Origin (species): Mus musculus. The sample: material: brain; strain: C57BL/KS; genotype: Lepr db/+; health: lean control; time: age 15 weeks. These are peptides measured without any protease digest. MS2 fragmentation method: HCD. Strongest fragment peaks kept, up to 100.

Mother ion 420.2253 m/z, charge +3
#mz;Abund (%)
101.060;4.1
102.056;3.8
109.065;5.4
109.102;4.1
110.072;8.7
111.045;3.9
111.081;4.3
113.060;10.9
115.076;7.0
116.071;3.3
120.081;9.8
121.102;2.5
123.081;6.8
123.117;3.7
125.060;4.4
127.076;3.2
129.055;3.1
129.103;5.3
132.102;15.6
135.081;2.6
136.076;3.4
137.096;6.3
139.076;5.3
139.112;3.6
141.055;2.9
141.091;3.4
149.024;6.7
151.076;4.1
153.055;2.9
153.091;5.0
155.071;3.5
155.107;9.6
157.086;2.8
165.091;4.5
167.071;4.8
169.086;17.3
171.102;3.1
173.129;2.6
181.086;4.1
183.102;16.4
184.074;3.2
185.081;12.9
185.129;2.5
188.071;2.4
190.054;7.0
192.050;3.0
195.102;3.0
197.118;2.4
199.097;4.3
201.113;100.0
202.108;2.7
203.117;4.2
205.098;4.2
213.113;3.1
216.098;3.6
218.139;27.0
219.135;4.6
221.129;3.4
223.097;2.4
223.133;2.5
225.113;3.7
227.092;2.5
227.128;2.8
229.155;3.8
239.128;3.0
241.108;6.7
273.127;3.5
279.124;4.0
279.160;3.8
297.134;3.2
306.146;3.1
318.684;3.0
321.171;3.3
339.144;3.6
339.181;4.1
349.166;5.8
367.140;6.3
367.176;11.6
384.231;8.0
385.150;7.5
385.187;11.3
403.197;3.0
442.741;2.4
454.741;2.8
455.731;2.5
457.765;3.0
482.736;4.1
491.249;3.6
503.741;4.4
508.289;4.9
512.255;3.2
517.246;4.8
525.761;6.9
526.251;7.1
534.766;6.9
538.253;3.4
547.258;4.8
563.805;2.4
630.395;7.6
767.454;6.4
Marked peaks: 132.102 is y1, 219.135 is y2, 630.395 is y6, 767.454 is y7, 384.231 is y7²⁺, 457.765 is y8²⁺, 508.289 is y9²⁺, 563.805 is y10-H2O²⁺, 512.255 is b9-NH3²⁺, 216.098 is a2, 102.056 is imm E, 110.072 is imm H, 120.081 is imm F
Best hit: NETFHARLASL
Confidence: 90%
PTMs: none; Elemental formula: C55H87N17O17; Intensity explained: 13%; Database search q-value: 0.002; Protein: ATP synthase peripheral stalk subunit d, mitochondrial (Atp5pd, Q9DCX2); Protein positions: 35-45; Taxon: Mus musculus; Residues whose order the peaks leave open: N1-E2, A6-A9